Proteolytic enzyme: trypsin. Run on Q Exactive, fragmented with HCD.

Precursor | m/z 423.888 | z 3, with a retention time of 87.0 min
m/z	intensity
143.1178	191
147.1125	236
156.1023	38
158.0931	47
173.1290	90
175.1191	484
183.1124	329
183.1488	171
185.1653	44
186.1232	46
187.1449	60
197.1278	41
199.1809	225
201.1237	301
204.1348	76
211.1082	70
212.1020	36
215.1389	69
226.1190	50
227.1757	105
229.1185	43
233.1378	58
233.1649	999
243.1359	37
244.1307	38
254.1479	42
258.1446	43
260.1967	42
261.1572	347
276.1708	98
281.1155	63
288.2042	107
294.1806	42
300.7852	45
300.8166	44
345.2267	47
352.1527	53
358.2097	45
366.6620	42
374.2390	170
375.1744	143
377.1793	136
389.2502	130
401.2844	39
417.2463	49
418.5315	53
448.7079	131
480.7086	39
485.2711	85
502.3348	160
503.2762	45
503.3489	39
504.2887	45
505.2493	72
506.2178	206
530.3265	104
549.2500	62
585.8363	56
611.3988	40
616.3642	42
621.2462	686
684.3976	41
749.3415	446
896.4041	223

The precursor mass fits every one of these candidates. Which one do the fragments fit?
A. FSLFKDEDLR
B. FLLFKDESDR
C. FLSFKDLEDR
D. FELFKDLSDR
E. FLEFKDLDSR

Best fit: B

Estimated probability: 0.99
Peak assignments: 233.1649 = a2, 621.2462 = y5, 175.1191 = y1, 749.3415 = y6, 261.1572 = b2, 199.1809 = internal-LL-CO, 896.4041 = y7, 506.2178 = y4, 374.2390 = b3, 502.3348 = internal-LLFK, 375.1744 = y6++, 377.1793 = y3, 448.7079 = y7++, 227.1757 = internal-LL, 276.1708 = internal-FK, 505.2493 = y8++, 158.0931 = y1-NH3, 366.6620 = y6-NH3++, 244.1307 = internal-KD